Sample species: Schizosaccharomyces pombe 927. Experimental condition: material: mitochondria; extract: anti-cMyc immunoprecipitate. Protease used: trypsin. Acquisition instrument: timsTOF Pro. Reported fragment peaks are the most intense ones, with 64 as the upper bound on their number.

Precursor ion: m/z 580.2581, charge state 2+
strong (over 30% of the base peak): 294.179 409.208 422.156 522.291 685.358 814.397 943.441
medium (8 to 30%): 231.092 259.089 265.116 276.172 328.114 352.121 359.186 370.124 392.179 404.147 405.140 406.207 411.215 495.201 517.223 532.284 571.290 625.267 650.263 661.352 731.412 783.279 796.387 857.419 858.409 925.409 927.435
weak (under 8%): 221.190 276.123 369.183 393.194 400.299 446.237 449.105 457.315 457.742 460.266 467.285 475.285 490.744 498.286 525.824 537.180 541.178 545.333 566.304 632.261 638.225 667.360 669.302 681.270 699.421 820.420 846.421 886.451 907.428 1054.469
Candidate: SEEEYIDFK - very high, 99%
Modified residues: none
Molecular formula: C52H74N10O20
Calculated monoisotopic mass: 1158.5081 Da
Share of listed intensity explained: 55%
Backbone bonds with an ion: 6 of 8
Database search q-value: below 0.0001
From protein: Uncharacterized transporter C36.03c (SPBC36.03c, O59700)
Protein positions: 302-310
Organism: Schizosaccharomyces pombe
Measured neutral mass: 1158.502 Da
Order not fixed by the main ion series: S1-E2, F8-K9
Peak assignments:
ion	m/z
y2	294.179
y3	409.208
y4	522.291
y5	685.358
y6	814.397
y7	943.441
b5	638.225
y2-H2O	276.172
y3-NH3	392.179
y6-H2O	796.387
y8-H2O	1054.469
b3-H2O	328.114
internal EEY-H2O	404.147
internal EEY	422.156